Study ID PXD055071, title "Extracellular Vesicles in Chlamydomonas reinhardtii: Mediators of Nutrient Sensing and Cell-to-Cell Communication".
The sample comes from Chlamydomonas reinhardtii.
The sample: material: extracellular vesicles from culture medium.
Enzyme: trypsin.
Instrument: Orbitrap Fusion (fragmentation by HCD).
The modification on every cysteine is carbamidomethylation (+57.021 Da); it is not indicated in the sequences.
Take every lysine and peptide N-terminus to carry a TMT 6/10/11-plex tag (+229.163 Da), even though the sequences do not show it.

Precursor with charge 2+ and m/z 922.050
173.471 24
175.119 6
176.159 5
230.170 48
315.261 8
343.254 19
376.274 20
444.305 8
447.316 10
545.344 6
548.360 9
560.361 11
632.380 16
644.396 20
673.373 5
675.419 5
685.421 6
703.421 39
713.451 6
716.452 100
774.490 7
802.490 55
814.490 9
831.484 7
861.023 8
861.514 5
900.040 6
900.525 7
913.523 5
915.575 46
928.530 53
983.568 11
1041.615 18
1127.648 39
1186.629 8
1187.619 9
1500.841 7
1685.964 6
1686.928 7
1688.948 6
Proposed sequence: LTTSAVLPDPATAK
Confidence in the match: 99%
Modifications: only the fixed ones | Chemical formula: C77[13C]8H145N17[15N]2O25 | Bonds covered: 12 of 13 | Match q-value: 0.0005 | Source protein: Uncharacterized protein (CHLRE_05g241950v5, A8I528) | Order not shown by the fragments: P10-A11
Peak labels:
* 716.452 = y5
* 802.490 = b6
* 928.530 = y7
* 230.170 = tag ion
* 915.575 = b7
* 703.421 = b5
* 1127.648 = b9
* 376.274 = y1
* 343.254 = b1
* 1041.615 = y8
* 632.380 = b4
* 447.316 = y2
* 548.360 = y3
* 315.261 = a1
* 444.305 = b2
* 774.490 = a6
* 1500.841 = y13
* 831.484 = y6
* 545.344 = b3
* 685.421 = b5-H2O
* 913.523 = p-NH3++